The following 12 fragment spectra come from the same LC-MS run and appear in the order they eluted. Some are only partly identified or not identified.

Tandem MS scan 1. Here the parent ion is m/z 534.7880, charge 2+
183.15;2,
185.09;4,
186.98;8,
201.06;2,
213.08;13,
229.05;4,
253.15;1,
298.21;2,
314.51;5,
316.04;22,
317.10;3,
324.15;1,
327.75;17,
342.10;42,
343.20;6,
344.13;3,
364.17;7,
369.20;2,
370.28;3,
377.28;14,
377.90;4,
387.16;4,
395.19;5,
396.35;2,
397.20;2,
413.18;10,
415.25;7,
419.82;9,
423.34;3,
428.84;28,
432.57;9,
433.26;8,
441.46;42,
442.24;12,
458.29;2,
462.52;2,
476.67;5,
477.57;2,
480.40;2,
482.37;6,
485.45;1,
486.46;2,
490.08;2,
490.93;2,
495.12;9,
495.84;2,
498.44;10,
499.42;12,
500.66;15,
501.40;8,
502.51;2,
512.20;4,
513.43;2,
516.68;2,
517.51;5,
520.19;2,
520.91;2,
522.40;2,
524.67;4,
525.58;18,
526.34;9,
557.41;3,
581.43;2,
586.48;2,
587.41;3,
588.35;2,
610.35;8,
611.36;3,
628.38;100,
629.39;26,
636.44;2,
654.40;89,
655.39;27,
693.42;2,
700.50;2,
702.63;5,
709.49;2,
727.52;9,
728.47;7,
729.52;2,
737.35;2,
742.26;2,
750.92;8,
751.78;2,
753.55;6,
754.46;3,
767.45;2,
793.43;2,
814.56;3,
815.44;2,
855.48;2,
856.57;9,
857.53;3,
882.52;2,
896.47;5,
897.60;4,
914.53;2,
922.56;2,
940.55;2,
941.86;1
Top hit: no reliable match

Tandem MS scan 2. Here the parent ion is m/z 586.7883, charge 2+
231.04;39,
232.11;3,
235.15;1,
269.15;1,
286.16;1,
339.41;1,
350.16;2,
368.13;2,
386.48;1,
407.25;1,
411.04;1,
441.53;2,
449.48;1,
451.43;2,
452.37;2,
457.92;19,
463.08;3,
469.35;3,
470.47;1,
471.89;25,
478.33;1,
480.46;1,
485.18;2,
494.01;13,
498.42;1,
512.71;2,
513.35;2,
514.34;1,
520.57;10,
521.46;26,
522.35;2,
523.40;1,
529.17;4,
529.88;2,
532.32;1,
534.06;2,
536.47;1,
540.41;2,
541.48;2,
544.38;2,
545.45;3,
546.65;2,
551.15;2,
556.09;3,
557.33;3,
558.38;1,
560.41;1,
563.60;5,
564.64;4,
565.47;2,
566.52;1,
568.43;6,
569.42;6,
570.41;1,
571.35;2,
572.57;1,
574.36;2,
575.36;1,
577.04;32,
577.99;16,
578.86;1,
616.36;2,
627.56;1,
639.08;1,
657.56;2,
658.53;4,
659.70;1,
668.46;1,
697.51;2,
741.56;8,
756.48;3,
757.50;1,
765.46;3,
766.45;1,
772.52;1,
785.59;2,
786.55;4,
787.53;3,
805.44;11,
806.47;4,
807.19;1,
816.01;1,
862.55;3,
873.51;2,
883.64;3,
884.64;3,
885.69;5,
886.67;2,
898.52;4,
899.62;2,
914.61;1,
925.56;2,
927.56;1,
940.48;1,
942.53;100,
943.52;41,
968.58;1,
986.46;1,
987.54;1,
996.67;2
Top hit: GELTRTFHPD (prob. 0.99)
Cleavages seen: 6 of 9
Protein match: Large ribosomal subunit protein uL6 (rplF, P46898)
Residues: 32-41
Peak assignments:
231.04	y2
368.13	y3
873.51	y7
494.01	y8^2
557.33	b5
805.44	b7
942.53	b8
471.89	b8^2
520.57	b9^2
558.38	b5 M+1
806.47	b7 M+1
943.52	b8 M+1

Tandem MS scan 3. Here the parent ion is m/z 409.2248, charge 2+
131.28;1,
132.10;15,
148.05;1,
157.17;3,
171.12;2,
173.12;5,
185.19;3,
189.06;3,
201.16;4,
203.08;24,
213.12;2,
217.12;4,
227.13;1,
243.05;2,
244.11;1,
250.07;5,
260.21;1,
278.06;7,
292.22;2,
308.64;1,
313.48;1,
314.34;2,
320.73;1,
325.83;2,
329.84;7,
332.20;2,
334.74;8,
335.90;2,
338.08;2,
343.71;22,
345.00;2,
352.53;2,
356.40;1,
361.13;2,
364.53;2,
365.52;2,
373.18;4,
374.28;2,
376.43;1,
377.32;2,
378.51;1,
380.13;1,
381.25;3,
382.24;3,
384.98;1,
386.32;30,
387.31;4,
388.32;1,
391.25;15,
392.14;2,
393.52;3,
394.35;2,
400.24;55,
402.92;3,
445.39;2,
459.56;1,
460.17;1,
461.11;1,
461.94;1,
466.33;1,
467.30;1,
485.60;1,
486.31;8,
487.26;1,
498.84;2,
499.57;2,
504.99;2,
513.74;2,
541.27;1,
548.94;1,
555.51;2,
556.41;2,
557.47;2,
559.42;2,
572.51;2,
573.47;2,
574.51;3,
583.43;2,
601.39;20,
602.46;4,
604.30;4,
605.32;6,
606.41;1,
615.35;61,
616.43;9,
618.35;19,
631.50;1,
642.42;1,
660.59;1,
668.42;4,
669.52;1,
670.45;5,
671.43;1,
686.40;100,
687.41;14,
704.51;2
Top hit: SERLEAL (prob. 0.98)
Cleavages seen: 5 of 6
Peak assignments:
132.10	y1
203.08	y2
332.20	y3
445.39	y4
601.39	y5
217.12	b2
373.18	b3
486.31	b4
615.35	b5
686.40	b6
343.71	b6^2
185.19	y2-H2O
668.42	b6-H2O
334.74	b6-H2O^2
189.06	a2
400.24	precursor-H2O^2
487.26	b4 M+1
602.46	y5 M+1
616.43	b5 M+1
669.52	b6-H2O M+1
687.41	b6 M+1

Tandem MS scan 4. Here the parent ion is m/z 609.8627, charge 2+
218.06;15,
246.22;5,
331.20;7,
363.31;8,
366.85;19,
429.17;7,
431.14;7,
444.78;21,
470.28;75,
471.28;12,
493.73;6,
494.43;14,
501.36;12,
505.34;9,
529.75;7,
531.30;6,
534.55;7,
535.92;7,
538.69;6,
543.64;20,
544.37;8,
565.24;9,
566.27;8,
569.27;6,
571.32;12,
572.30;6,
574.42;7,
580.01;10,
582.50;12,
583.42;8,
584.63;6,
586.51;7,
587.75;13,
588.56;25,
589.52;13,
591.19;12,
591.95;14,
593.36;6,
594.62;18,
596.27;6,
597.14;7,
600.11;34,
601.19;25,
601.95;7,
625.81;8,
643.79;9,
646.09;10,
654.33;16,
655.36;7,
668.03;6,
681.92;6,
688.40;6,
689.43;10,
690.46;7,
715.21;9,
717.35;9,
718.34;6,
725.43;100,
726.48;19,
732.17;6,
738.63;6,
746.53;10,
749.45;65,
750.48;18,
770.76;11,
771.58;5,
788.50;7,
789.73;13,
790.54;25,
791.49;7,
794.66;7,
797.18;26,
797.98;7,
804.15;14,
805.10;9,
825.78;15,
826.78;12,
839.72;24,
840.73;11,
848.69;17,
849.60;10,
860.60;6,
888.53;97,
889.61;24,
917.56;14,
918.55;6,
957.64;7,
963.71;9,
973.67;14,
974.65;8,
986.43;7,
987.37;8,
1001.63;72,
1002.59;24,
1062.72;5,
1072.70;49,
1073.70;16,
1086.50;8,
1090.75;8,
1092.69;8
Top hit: RVVDLAAYIAK (prob. 0.99)
Cleavages seen: 7 of 10
Protein match: Glyceraldehyde-3-phosphate dehydrogenase 1 (gapA, P09124)
Residues: 322-332
Peak assignments:
218.06	y2
331.20	y3
494.43	y4
565.24	y5
749.45	y7
1062.72	y10
470.28	b4
654.33	b6
725.43	b7
888.53	b8
1001.63	b9
1072.70	b10
471.28	b4 M+1
655.36	b6 M+1
726.48	b7 M+1
750.48	y7 M+1
889.61	b8 M+1
1002.59	b9 M+1
1073.70	b10 M+1

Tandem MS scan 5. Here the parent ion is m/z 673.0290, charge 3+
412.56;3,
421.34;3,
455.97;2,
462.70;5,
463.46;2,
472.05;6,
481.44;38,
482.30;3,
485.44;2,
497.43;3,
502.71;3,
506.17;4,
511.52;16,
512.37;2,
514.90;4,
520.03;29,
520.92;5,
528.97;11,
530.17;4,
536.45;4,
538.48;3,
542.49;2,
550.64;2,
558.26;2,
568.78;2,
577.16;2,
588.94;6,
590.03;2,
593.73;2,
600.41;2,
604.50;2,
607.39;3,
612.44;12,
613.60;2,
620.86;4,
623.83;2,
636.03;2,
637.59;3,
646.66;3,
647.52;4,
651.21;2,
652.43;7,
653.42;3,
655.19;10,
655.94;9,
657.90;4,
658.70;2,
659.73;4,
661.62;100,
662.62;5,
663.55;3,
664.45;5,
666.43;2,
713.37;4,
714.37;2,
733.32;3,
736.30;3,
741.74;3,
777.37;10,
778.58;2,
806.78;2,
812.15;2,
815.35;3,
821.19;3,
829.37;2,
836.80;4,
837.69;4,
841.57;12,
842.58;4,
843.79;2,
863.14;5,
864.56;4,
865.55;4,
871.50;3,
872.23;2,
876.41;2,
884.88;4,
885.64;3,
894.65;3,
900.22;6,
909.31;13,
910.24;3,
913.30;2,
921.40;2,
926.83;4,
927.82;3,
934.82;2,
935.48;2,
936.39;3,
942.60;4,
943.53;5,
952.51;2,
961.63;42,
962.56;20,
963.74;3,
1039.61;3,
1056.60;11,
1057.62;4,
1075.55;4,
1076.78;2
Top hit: SIERNLQTNPSIQFLEK (prob. 0.99)
Cleavages seen: 8 of 16
Protein match: HTH-type transcriptional regulator SinR (sinR, P06533)
Residues: 33-49
Peak assignments:
536.45	y4
664.45	y5
777.37	y6
864.56	y7
961.63	y8
481.44	y8^2
909.31	y15^2
841.57	b7
942.60	b8
1056.60	b9
528.97	b9^2
520.03	b9-H2O^2
842.58	b7 M+1
962.56	y8 M+1

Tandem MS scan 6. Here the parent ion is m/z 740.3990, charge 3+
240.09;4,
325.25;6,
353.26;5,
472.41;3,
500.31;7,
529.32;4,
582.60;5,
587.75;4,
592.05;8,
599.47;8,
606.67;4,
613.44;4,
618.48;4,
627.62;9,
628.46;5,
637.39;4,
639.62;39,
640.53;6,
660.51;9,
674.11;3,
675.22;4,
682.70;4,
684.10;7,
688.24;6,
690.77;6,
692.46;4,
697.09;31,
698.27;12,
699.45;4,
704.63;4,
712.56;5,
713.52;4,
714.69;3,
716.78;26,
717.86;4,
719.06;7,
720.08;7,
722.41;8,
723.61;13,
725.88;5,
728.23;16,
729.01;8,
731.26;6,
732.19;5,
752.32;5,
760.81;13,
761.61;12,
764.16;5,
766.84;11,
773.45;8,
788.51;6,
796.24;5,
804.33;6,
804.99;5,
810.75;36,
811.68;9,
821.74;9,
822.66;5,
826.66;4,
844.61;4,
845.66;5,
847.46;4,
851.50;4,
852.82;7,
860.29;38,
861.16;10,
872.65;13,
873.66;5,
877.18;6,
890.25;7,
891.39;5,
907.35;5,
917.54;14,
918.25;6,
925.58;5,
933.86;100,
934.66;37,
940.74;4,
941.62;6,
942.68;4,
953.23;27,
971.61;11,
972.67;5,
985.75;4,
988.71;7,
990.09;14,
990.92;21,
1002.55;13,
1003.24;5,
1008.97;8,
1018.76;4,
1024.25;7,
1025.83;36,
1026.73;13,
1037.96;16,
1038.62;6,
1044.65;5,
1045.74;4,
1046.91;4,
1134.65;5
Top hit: APAIFVVQNN(deam)RYAISTPVEK selected as M+1 (prob. 0.55); APAIFVVQN(deam)N(deam)RYAISTPVEK (prob. 0.20); APAIFVVQ(deam)N(deam)NRYAISTPVEK (prob. 0.05)
Protein match: Pyruvate dehydrogenase E1 component subunit alpha (pdhA, P21881)
Residues: 196-215
Peak assignments, taking the likeliest candidate:
773.45	y7
844.61	y8
639.62	y11^2
697.09	y12^2
760.81	y13^2
810.75	y14^2
860.29	y15^2
933.86	y16^2
990.09	y17^2
1025.83	y18^2
716.78	y19^3
240.09	b3
353.26	b4
500.31	b5
599.47	b6
723.61	b13^2
660.51	y6 or y17^3

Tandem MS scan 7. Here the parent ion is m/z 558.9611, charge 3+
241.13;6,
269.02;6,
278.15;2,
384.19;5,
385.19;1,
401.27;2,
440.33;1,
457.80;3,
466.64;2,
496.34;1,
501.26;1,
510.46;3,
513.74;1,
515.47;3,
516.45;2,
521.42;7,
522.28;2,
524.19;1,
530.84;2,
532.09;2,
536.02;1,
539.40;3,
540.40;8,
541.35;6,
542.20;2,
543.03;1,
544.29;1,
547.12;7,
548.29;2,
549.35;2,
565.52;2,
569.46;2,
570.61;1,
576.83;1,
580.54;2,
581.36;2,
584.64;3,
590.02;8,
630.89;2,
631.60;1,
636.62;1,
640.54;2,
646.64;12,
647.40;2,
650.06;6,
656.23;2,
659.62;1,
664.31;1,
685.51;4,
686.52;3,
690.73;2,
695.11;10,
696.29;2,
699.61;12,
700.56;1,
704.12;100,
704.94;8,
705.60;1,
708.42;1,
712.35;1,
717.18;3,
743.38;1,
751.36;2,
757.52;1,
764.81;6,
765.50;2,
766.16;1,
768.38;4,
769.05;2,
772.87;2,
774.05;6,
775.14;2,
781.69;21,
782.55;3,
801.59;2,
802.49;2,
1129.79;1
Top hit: (+26)-IEDLTYLHRMVMK (prob. 0.75)
Peak assignments:
401.27	y6^2
457.80	y7^2
539.40	y8^2
590.02	y9^2
646.64	y10^2
704.12	y11^2
768.38	y12^2
269.02	b2
384.19	b3
650.06	b10^2
699.61	b11^2
764.81	b12^2
695.11	y11-H2O^2
241.13	a2
385.19	b3 M+1

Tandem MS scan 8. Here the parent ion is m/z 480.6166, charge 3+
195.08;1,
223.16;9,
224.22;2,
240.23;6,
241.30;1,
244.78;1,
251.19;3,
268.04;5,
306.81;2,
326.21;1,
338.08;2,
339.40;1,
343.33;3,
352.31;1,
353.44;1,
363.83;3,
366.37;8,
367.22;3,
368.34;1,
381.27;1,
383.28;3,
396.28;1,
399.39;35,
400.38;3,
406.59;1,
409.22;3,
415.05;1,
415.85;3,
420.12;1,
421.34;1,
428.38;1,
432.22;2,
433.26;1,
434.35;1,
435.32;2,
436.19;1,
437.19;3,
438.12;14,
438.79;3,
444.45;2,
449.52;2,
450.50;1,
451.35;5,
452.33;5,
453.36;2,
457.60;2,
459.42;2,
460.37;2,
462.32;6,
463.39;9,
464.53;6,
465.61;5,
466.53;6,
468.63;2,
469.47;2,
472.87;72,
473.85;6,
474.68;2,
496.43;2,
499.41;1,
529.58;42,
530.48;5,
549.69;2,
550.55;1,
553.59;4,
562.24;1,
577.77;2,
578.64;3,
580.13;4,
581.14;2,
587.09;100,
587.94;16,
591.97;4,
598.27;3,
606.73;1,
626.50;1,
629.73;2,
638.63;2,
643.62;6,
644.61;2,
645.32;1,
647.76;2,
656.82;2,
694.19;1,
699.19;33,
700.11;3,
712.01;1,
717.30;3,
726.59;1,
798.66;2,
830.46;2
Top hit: (+26)-QLDLFANLRPVK (prob. 0.85)
Cleavages seen: 6 of 11
Protein match: 3-isopropylmalate dehydrogenase (leuB, P05645)
Residues: 98-109
Peak assignments:
343.33	y3
363.83	y6^2
399.39	y7^2
472.87	y8^2
529.58	y9^2
587.09	y10^2
268.04	b2
383.28	b3
251.19	b2-NH3
240.23	a2

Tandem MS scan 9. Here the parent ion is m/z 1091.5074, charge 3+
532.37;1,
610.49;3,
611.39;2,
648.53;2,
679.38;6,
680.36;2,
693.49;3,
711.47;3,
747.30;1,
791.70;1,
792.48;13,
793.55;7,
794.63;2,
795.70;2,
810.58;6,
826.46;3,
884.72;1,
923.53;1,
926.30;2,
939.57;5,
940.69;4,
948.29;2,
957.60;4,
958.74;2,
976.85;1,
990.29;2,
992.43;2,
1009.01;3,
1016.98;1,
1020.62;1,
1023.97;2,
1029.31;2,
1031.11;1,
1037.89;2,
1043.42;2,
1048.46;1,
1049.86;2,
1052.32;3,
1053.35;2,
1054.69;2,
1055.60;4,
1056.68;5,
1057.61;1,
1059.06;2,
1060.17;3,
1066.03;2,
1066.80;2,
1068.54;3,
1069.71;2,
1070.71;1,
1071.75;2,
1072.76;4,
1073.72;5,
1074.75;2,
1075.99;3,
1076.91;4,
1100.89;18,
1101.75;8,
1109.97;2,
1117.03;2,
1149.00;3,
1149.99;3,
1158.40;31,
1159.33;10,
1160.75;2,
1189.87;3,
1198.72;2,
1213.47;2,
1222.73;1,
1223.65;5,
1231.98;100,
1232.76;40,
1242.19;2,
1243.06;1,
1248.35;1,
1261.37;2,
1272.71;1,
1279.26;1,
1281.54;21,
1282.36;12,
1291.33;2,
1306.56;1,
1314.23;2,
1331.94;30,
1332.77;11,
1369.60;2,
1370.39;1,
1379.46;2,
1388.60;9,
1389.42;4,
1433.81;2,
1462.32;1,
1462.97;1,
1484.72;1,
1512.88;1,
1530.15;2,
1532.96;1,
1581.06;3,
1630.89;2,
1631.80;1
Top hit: ADYFLTVFDPSGNTLVNEQ(deam)FEAEHEEAAK (prob. 0.70); ADYFLTVFDPSGNTLVN(deam)EQFEAEHEEAAK (prob. 0.20)
Protein match: Uncharacterized protein YhzD (yhzD, C0H3Y1)
Residues: 2-30
Peak assignments, taking the likeliest candidate:
1160.75	y10
1009.01	y18^2
1100.89	y20^2
1158.40	y21^2
1231.98	y22^2
1281.54	y23^2
1331.94	y24^2
1388.60	y25^2
610.49	b5
711.47	b6
810.58	b7
957.60	b8
1072.76	b9
693.49	b6-H2O
792.48	b7-H2O
939.57	b8-H2O
1054.69	b9-H2O
793.55	b7-H2O M+1
940.69	b8-H2O M+1
958.74	b8 M+1

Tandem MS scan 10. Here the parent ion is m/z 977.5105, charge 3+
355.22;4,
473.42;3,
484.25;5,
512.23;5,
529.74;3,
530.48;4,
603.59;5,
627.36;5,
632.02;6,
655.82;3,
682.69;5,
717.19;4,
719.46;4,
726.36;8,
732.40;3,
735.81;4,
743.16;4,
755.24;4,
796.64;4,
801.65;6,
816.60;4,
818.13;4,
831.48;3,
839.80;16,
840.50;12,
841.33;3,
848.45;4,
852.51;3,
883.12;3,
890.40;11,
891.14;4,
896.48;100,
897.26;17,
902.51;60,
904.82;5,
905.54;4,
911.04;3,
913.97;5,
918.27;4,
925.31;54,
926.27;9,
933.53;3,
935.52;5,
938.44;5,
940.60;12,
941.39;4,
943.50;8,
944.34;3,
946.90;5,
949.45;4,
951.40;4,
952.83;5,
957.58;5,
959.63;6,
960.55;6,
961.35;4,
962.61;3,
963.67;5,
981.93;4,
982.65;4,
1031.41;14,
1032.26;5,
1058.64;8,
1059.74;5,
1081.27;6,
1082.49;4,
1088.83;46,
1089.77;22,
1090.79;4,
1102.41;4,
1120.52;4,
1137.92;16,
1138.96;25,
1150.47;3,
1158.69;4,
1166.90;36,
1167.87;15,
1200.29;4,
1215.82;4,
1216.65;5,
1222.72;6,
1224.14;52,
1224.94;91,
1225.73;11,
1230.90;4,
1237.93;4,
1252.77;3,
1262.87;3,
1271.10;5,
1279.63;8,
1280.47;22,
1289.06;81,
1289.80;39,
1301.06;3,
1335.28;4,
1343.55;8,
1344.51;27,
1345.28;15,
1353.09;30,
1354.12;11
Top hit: LLQEN(deam)GVN(deam)VIGISEVTGFPEIMDGRLK (prob. 0.80)
Peak assignments:
473.42	y4
719.46	y6
1058.64	y9
839.80	y15^2
896.48	y16^2
925.31	y17^2
1031.41	y19^2
1088.83	y20^2
1137.92	y21^2
1166.90	y22^2
1224.14	y23^2
1289.06	y24^2
1353.09	y25^2
902.51	y25^3
355.22	b3
484.25	b4
1252.77	b12
943.50	y8-H2O
944.34	y8-H2O M+1
1059.74	y9 M+1

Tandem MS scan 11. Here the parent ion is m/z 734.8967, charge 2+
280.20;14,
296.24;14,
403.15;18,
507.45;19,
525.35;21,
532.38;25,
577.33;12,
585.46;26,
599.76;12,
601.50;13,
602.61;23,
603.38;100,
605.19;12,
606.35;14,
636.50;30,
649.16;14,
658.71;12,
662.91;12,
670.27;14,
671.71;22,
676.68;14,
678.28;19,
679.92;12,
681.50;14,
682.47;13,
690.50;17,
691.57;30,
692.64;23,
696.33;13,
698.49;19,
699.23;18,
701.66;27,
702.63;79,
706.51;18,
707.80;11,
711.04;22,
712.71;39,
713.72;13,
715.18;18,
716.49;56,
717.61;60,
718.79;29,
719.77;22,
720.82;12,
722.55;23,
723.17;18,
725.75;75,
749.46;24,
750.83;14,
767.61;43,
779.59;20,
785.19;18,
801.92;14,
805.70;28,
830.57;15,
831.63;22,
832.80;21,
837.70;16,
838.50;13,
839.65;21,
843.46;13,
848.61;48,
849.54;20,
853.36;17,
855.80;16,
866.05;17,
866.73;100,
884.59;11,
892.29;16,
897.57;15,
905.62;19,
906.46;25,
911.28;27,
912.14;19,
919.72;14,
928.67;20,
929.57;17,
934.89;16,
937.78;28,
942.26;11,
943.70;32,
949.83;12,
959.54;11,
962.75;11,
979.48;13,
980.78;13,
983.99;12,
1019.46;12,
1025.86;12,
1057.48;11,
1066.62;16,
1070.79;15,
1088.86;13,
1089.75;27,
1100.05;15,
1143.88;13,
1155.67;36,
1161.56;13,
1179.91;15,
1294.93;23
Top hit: ISLPENLVAELDGV (prob. 0.99)
Cleavages seen: 7 of 13
Protein match: Antitoxin EndoAI (ndoAI, P96621)
Residues: 12-25
Peak assignments:
532.38	y5
603.38	y6
702.63	y7
1155.67	y11
767.61	b7
866.73	b8
937.78	b9
1066.62	b10
1179.91	b11
1294.93	b12
296.24	b3-H2O
636.50	b6-H2O
848.61	b8-H2O
919.72	b9-H2O
725.75	precursor-H2O^2
849.54	b8-H2O M+1

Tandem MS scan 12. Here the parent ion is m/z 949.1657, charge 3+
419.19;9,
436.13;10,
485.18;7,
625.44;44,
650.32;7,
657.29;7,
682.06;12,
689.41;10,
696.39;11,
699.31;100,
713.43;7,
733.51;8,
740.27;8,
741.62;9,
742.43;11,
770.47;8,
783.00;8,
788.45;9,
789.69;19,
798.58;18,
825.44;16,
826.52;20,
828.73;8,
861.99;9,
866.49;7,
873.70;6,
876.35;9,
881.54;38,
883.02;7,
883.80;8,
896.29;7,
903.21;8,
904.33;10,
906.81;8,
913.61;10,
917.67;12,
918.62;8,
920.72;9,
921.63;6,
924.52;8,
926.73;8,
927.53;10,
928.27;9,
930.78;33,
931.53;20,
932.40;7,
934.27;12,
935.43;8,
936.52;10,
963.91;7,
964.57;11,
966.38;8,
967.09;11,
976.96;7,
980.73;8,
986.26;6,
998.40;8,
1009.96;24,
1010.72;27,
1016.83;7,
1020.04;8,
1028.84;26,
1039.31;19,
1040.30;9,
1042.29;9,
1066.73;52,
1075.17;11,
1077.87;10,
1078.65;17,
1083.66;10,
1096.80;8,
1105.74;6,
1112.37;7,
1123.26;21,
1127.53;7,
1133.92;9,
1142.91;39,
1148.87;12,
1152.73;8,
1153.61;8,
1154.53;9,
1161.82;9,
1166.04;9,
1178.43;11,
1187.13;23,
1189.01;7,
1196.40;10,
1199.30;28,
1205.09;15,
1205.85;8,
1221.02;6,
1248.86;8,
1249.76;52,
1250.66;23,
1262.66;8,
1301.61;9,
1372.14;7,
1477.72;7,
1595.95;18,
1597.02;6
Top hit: DDLQQIISAVRGADLPIDVQ(deam)FINFR selected as M+1 (prob. 0.90)
Cleavages seen: 16 of 24
Protein match: Nucleotide-binding protein BSU11020 (yitK, O06746)
Residues: 139-163
Peak assignments:
825.44	y6
924.52	y7
1152.73	y9
1249.76	y10
625.44	y10^2
682.06	y11^2
1477.72	y12
881.54	y15^2
930.78	y16^2
1066.73	y19^2
1123.26	y20^2
1187.13	y21^2
713.43	b6
826.52	b7
913.61	b8
1083.66	b10
1595.95	b15
798.58	b15^2
1075.17	b20^2
1148.87	b21^2
1205.09	b22^2
789.69	b15-H2O^2
1196.40	b22-H2O^2
696.39	y5 or b6-NH3
1250.66	y10 M+1
1597.02	b15 M+1

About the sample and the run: This sample is of Bacillus subtilis subsp. subtilis str. 168 origin. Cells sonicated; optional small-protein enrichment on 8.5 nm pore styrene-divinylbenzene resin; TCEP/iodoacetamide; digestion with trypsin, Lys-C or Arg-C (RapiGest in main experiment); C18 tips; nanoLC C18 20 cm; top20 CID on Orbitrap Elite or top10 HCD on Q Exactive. Recorded for this sample: strain: 168 trp+; material: cells (intracellular proteins); extract: Lys-C digest; method: LTQ Orbitrap Elite, CID. The protease used was trypsin. Ions fragmented via CID. The fragment scans are low resolution (about ±0.5 m/z).